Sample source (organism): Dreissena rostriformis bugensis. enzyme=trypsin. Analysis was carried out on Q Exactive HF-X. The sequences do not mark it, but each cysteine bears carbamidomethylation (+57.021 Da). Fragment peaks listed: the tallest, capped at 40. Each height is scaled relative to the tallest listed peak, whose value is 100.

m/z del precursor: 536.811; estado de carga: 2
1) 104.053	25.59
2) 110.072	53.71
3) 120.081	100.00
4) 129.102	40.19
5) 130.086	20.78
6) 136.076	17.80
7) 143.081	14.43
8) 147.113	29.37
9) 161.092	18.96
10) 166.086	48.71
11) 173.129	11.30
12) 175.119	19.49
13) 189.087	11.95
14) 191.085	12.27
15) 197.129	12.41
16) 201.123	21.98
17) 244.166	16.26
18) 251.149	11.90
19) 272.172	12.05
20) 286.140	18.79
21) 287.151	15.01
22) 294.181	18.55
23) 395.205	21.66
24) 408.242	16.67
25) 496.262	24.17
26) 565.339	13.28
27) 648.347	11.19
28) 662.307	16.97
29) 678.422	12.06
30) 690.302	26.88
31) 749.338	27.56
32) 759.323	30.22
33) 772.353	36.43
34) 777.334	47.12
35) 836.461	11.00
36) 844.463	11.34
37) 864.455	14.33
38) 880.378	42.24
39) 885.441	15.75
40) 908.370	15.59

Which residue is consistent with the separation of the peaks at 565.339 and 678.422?
The spacing of 113.083 matches leucine or isoleucine (L/I), whose residue mass is 113.084.

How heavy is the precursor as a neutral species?
Evaluating 2 × (m/z − 1.00728) gives 1071.607 Da.

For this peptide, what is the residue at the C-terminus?
Lysine, i.e. K.

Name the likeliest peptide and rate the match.
1. SGLHIASLFK: 99%

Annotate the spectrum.
110.072 is Imm-H, 120.081 is Imm-F, 129.102 is y1-H2O+, 130.086 is y1-NH3+, 147.113 is y1+, 294.181 is y2+, 395.205 is b4+, 408.242 is y7++, 565.339 is y5+, 648.347 is b7-H2O+, 678.422 is y6+

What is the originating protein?
aldehyde dehydrogenase (NAD(+)) (DPMN_103504, A0A9D4HA63, Dreissena polymorpha), residues 220 to 229.

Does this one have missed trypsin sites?
Zero missed sites.